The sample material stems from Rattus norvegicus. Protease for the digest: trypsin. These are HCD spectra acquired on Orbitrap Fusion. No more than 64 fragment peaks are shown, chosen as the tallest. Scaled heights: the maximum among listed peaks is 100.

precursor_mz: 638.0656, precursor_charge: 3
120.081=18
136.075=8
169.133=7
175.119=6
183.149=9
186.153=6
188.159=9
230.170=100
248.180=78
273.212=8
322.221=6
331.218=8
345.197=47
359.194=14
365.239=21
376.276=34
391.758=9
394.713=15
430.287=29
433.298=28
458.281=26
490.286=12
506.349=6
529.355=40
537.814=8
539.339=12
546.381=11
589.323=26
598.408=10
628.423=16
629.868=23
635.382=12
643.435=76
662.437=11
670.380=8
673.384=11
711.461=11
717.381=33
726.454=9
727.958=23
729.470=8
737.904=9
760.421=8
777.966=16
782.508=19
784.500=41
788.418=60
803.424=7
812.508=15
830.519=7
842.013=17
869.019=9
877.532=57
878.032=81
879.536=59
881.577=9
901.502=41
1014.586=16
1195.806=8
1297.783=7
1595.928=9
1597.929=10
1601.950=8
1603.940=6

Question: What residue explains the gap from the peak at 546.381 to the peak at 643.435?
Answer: Measured gap 97.054 versus residue mass 97.053: a match to proline (P).

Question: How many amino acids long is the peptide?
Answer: The peptide has 13 residues.

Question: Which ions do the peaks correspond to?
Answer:
376.276	y1
433.298	y2
546.381	y3
643.435	y4
322.221	y4^2+
506.349	y7^2+
1195.806	y9
598.408	y9^2+
662.437	y10^2+
727.958	y11^2+
784.500	y12^2+
345.197	b1
458.281	b2
589.323	b3
717.381	b4
788.418	b5
901.502	b6
1014.586	b7
635.382	b9^2+
529.355	y3-NH3
782.508	y5-NH3
391.758	y5-NH3^2+
881.577	y6-NH3
430.287	a2
760.421	a5
230.170	tag ion

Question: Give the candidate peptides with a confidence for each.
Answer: (+229.16)-DIMQALLVRPLGK(+229.16), confident, 99%